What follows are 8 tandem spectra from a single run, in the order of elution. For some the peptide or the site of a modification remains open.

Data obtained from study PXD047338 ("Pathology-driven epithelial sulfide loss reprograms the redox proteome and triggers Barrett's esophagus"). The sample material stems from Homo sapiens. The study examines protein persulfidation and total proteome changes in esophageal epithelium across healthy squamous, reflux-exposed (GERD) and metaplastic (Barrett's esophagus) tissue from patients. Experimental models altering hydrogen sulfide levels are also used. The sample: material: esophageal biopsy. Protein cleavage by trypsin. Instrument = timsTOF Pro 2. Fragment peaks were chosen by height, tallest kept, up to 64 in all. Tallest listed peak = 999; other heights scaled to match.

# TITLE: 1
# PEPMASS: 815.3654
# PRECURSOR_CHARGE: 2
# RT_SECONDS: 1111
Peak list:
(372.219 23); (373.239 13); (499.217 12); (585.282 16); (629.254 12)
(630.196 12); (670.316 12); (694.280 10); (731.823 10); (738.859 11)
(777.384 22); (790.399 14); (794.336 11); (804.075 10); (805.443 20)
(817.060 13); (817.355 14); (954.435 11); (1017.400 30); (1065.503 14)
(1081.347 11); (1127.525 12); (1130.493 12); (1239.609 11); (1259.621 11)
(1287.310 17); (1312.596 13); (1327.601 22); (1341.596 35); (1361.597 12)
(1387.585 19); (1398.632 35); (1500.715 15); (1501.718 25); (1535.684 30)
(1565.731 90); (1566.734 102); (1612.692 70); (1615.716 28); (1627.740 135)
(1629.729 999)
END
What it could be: unknown

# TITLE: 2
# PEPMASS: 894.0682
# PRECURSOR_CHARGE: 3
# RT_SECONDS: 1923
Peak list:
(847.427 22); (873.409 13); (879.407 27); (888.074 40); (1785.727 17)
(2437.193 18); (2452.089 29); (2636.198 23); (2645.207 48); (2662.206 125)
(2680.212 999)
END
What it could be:
1) LDQGNLHTSVSSAQGQDAAQSEEKR and an aluminium ion in place of three protons (+23.958 Da), position not fixed by the fragments (0.40)
Ion assignments: 847.427 [y7+] | 2452.089 [y23+] | 888.074 [p-H2O+++] | 2680.212 [p+]

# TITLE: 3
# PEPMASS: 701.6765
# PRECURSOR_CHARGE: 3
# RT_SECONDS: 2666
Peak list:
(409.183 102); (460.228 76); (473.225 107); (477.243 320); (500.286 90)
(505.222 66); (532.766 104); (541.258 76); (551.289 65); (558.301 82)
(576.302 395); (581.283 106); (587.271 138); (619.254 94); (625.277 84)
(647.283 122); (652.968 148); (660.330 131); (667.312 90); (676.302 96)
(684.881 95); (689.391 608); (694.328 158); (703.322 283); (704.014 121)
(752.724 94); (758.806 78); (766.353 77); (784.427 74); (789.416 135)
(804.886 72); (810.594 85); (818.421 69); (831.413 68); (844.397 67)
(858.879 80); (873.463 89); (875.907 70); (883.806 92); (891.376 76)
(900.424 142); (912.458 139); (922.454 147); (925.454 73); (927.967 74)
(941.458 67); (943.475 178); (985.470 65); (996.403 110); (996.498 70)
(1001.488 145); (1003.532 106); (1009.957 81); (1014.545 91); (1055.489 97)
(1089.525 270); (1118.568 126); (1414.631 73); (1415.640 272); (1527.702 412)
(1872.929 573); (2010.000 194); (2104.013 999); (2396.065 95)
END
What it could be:
1) TEELNKEVASN[Ammonia-loss]SELVQSSR (0.70)
Ion assignments: 477.243 [y4+] | 576.302 [y5+] | 689.391 [y6+] | 818.421 [y7+] | 1089.525 [y10+] | 1872.929 [y17+] | 1001.488 [y18++] | 473.225 [b4+] | 587.271 [b5+] | 844.397 [b7+] | 943.475 [b8+] | 1414.631 [b13+] | 1527.702 [b14+] | 558.301 [y5-H2O+] | 985.470 [y9-NH3+] | 927.967 [y17-H2O++] | 925.454 [b8-H2O+] | 996.498 [b9-H2O+] | 804.886 [b15-H2O++]

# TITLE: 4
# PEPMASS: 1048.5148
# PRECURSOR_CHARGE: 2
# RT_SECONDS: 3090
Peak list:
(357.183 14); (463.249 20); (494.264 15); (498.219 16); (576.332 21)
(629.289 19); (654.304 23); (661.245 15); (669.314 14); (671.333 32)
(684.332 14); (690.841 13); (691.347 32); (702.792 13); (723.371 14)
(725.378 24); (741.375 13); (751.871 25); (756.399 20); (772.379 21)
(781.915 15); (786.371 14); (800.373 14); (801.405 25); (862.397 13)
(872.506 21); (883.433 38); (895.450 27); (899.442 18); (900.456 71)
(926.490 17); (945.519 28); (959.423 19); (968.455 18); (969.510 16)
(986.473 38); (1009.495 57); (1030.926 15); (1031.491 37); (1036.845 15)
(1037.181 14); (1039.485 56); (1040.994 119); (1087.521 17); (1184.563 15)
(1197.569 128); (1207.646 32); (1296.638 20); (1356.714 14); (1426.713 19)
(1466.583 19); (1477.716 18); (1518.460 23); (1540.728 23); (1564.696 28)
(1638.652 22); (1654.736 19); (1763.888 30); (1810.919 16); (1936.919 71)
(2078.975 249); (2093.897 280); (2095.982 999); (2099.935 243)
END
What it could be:
1) SAELNK[Formyl]EVSTNTAM[Oxidation]IQTSK (0.40)
Ion assignments: 463.249 [y4+] | 576.332 [y5+] | 723.371 [y6+] | 895.450 [y8+] | 1009.495 [y9+] | 1197.569 [y11+] | 1296.638 [y12+] | 671.333 [b6+] | 800.373 [b7+] | 899.442 [b8+] | 986.473 [b9+] | 1087.521 [b10+] | 498.219 [b5-NH3+] | 654.304 [b6-NH3+] | 968.455 [b9-H2O+] | 772.379 [a7+]

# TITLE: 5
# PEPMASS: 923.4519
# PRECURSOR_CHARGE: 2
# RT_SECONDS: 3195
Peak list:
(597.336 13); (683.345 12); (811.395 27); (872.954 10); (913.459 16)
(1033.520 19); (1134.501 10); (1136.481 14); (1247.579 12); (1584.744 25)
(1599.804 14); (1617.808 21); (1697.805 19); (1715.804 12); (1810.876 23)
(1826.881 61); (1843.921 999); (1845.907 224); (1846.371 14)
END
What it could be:
1) VQQLQISVDQHGDNLK with an aluminium ion in place of three protons (+23.958 Da); the site is not settled (0.40)
Ion assignments: 683.345 [y6+] | 811.395 [y7+] | 1136.481 [y10+] | 597.336 [b5+] | 1845.907 [p+]

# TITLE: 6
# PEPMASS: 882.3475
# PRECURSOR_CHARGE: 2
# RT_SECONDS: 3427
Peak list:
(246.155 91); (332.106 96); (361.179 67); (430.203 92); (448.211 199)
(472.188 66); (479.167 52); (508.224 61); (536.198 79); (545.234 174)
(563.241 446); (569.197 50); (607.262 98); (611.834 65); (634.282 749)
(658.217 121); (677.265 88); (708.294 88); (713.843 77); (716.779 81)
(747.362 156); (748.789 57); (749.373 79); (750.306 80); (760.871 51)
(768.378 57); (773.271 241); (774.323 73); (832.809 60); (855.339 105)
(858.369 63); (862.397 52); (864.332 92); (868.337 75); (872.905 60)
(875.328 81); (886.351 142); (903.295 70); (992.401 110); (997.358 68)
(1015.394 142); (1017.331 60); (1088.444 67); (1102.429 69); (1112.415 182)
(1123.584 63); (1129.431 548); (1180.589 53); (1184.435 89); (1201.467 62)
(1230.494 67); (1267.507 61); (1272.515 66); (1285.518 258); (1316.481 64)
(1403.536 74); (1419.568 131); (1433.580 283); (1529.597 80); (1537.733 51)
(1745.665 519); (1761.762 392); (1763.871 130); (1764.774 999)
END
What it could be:
1) SEDFGVNEDLADSDAR + an aluminium ion in place of three protons (+23.958 Da) (site open) (0.90)
Ion assignments: 246.155 [y2+] | 361.179 [y3+] | 448.211 [y4+] | 563.241 [y5+] | 634.282 [y6+] | 747.362 [y7+] | 886.351 [y8+] | 1015.394 [y9+] | 1129.431 [y10+] | 1285.518 [y12+] | 774.323 [y14++] | 332.106 [b3+] | 536.198 [b5+] | 1017.331 [b9+] | 1201.467 [b11+] | 1316.481 [b12+] | 1403.536 [b13+] | 430.203 [y4-H2O+] | 545.234 [y5-H2O+] | 868.337 [y8-H2O+] | 1267.507 [y12-H2O+] | 708.294 [y13-NH3++] | 1529.597 [y14-H2O+] | 1112.415 [b10-H2O+] | 1184.435 [b11-NH3+]

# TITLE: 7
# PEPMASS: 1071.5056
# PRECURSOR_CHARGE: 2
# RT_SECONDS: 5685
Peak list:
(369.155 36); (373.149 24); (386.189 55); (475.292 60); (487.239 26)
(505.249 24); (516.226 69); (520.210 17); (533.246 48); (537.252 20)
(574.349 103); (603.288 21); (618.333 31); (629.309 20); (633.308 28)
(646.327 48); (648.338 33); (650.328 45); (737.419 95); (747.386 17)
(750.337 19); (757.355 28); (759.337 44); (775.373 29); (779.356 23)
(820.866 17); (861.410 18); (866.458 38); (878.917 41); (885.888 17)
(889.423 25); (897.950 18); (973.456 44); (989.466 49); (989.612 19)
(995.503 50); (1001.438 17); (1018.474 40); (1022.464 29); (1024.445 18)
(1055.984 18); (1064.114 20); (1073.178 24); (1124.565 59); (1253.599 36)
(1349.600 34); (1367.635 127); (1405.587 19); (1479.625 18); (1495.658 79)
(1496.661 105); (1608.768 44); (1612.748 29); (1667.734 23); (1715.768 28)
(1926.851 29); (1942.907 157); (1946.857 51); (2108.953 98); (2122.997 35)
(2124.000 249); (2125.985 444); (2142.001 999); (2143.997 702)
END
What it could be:
1) QAWFIENEEQ[Deamidated]EYVQTVK (0.99)
Ion assignments: 475.292 [y4+] | 574.349 [y5+] | 737.419 [y6+] | 866.458 [y7+] | 995.503 [y8+] | 1124.565 [y9+] | 1253.599 [y10+] | 1367.635 [y11+] | 1496.661 [y12+] | 878.917 [y14++] | 1942.907 [y15+] | 386.189 [b3+] | 533.246 [b4+] | 646.327 [b5+] | 775.373 [b6+] | 889.423 [b7+] | 1018.474 [b8+] | 1405.587 [b11+] | 1667.734 [b13+] | 1349.600 [y11-H2O+] | 1479.625 [y12-NH3+] | 369.155 [b3-NH3+] | 516.226 [b4-NH3+] | 629.309 [b5-NH3+] | 757.355 [b6-H2O+] | 1001.438 [b8-NH3+] | 747.386 [a6+] | 2142.001 [p+]

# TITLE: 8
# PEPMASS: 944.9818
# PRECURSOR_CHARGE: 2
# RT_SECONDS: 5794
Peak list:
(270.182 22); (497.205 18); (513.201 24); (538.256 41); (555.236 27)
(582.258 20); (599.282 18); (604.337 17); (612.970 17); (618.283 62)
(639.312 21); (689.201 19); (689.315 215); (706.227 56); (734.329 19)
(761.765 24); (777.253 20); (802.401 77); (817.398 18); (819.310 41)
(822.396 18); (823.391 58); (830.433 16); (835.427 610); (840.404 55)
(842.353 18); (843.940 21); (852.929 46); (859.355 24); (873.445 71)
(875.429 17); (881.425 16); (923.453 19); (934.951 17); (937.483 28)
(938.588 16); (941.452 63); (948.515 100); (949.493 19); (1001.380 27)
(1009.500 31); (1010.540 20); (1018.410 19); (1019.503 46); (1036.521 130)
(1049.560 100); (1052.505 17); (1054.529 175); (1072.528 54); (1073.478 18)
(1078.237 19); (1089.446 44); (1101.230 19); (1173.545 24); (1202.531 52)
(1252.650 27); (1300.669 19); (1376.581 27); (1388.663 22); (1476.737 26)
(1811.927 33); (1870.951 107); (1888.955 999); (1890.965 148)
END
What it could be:
1) LATQSN[Ammonia-loss]EITIPVTFESR (0.30)
2) LATQ[Ammonia-loss]SNEITIPVTFESR (0.10)
Same sequence; the site is what is uncertain.
Ion assignments (best match): 538.256 [y4+] | 639.312 [y5+] | 835.427 [y7+] | 948.515 [y8+] | 1049.560 [y9+] | 802.401 [y14++] | 852.929 [y15++] | 840.404 [b8+] | 941.452 [b9+] | 1054.529 [b10+] | 822.396 [b8-H2O+] | 823.391 [b8-NH3+] | 923.453 [b9-H2O+] | 1036.521 [b10-H2O+] | 1888.955 [p+]